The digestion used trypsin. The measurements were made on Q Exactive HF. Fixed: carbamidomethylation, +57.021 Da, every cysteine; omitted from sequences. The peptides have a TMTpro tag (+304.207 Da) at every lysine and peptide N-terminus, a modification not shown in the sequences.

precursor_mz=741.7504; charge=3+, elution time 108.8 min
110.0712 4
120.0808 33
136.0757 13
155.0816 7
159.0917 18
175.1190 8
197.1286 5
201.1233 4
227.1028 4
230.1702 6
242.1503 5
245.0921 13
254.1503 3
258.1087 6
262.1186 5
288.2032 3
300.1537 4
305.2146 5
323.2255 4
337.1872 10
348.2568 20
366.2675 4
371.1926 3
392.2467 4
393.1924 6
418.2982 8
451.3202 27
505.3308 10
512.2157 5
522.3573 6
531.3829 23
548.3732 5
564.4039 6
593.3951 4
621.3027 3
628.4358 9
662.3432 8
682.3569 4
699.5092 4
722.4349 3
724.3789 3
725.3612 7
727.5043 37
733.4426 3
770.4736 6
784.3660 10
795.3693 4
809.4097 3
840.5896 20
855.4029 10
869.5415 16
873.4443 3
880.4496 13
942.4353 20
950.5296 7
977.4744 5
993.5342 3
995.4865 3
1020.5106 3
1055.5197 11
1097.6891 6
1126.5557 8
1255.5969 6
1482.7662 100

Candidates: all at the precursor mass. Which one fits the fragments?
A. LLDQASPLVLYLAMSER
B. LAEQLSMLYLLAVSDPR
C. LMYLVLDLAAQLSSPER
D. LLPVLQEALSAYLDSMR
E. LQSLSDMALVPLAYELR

D (LLPVLQEALSAYLDSMR). Matched b and y ions stand at 3 for A, 2 for B, 2 for C, 15 for D and 3 for E.

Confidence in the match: 99%
Matched peaks: 175.1190 y1, 393.1924 y3, 621.3027 y5, 784.3660 y6, 855.4029 y7, 942.4353 y8, 1055.5197 y9, 1126.5557 y10, 1255.5969 y11, 418.2982 b1, 531.3829 b2, 628.4358 b3, 727.5043 b4, 840.5896 b5, 1097.6891 b7, 699.5092 a4, 371.1926 int LQE, 136.0757 immonium Y, 305.2146 intact tag